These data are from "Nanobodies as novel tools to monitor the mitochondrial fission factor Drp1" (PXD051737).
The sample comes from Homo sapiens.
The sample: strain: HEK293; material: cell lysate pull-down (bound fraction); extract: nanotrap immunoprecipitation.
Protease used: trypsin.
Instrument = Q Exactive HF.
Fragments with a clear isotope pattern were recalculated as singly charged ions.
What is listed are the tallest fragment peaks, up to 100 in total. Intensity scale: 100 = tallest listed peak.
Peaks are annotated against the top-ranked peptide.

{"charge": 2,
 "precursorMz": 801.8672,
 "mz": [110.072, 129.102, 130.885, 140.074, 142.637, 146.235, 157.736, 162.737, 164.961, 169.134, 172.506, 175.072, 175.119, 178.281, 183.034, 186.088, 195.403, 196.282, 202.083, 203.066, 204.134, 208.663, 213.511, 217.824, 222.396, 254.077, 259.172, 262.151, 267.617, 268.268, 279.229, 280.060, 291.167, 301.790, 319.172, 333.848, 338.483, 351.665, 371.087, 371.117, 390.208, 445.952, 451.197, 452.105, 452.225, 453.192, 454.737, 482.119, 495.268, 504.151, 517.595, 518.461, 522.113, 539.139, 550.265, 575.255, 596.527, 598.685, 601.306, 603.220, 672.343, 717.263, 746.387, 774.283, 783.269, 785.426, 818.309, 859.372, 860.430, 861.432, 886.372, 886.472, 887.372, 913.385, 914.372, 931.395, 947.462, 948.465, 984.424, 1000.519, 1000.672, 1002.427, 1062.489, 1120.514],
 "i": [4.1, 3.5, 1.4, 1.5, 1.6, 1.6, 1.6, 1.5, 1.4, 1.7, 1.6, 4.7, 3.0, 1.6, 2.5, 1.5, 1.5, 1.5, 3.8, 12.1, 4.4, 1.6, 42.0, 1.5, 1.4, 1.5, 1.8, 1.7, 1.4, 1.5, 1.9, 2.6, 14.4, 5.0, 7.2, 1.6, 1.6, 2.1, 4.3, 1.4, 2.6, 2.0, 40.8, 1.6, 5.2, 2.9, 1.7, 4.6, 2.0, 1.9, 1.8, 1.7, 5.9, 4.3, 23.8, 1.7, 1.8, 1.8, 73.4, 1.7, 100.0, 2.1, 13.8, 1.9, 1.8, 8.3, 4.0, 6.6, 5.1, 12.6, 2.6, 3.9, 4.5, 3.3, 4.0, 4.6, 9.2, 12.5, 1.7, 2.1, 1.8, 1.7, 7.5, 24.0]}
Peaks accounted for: 672.343 y7, 601.306 y6, 785.426 y8, 319.172 y3, 452.225 b4, 931.395 b8, 110.072 imm. H, 818.309 b7, 914.372 b8-NH3, 886.472 y9, 202.083 b2, 913.385 b8-H2O, 175.119 y1, 390.208 y4, 717.263 b6, 1000.519 y10, 504.151 internal HC[Trioxidation]NT, 984.424 b9-H2O, 1002.427 b9, 603.220 b5, 262.151 y2, 186.088 internal NA
Proposed peptide: SNIHC[Trioxidation]NTIAPNAGSR
Reliability: probable, 90%
Also possible: none in contention
PTMs: trioxidation on C5
Elemental formula: C62H103N23O25S
Matched intensity: 42%
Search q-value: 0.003
Protein match: Peroxisomal multifunctional enzyme type 2 (HSD17B4, P51659)
Protein positions: 185-199
Species: Homo sapiens
Observed mass: 1601.720 Da
Order not shown by the fragments: S1-N2, I3-H4, P10-N11